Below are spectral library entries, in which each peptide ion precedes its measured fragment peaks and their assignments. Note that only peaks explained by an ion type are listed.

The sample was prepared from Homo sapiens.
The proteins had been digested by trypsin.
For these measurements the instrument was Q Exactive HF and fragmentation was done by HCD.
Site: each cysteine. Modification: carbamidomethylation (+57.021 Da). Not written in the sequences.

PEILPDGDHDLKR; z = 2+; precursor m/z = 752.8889
110.072	11	immonium H
175.119	27	y1
199.108	11	a2
227.102	64	b2
303.212	7	y2
340.186	82	b3
425.276	15	a4
453.267	16	b4
526.762	11	y9++
583.300	11	y10++
668.386	15	y5
840.434	16	y7
1052.511	100	y9
1165.605	13	y10
Confidence: confident, 99%

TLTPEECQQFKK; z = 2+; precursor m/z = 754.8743
129.102	66	y1-H2O
130.086	9	y1-NH3
147.112	26	y1
171.113	9	TP-CO internal
187.144	91	a2
199.107	20	TP internal
215.138	90	b2
227.103	20	PE internal
275.207	7	y2
316.186	19	b3
597.280	71	y9++
647.810	28	y10++
838.421	14	y6
967.467	22	y7
1096.518	11	y8
1193.560	100	y9
1294.613	20	y10
Confidence: confident, 99%